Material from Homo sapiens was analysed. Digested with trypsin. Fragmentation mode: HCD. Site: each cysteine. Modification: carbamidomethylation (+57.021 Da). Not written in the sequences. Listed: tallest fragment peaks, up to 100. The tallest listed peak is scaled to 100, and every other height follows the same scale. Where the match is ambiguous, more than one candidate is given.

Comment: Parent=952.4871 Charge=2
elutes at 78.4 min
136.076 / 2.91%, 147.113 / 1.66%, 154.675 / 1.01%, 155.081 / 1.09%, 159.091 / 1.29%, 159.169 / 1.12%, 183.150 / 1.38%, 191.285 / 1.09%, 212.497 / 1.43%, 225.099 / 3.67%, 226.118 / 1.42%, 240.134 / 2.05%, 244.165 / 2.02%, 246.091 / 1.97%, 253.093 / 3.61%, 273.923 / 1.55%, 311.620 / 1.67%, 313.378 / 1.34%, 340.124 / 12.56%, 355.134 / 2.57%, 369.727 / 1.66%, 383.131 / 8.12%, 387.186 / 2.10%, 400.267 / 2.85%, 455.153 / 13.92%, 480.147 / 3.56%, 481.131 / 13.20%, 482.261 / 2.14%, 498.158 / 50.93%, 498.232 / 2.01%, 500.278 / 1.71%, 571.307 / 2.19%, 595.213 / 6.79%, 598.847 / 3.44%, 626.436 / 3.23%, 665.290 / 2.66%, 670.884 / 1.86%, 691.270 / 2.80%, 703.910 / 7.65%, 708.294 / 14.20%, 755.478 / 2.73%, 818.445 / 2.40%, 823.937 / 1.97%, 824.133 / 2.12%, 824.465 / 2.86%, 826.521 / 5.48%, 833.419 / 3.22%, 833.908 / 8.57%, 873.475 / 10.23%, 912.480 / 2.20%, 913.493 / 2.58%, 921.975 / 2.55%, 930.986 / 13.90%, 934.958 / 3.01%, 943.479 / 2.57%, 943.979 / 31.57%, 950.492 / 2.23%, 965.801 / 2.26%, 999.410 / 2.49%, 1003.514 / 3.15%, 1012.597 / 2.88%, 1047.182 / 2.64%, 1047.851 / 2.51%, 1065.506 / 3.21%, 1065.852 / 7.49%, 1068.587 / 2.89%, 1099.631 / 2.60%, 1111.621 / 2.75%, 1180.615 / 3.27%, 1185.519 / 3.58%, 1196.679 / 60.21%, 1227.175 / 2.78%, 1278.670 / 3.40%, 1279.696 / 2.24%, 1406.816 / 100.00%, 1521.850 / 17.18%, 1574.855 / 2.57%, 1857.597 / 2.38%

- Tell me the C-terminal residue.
  Lysine, i.e. K.

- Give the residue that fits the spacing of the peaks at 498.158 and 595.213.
  The gap comes to 97.055. The residue that fits is proline (P), residue mass 97.053.

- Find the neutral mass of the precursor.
  The expression (m/z − 1.00728) × 2 evaluates to 1902.960 Da.

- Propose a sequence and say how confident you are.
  {"[Carbamyl]-DSHDPLPSWAELLRPK": "firm, 99%"}

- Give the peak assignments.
  147.113 y1; 159.091 W immonium; 225.099 int(SH); 244.165 y2; 253.093 int(HD); 340.124 int(SHD); 355.134 a3; 383.131 b3; 400.267 y3; 480.147 b4-H2O; 498.158 b4; 595.213 b5; 598.847 y10²⁺; 626.436 y5; 703.910 y12²⁺; 708.294 b6; 755.478 y6; 826.521 y7; 873.475 y15²⁺; 943.479 prec-H2O²⁺; 943.979 prec-NH3²⁺; 1012.597 y8; 1099.631 y9; 1196.679 y10; 1406.816 y12; 1521.850 y13

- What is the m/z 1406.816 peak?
  For m/z 1406.816, the assignment is y12: the last 12 residues (PLPSWAELLRPK), charge 1+.

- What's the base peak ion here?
  m/z 1406.816 is identified as y12, representing the last 12 residues (PLPSWAELLRPK), charge 1+.

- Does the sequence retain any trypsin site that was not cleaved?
  It has none.

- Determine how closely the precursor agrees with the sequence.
  By calculation the m/z is 952.4867, which means an error of +0.4 ppm.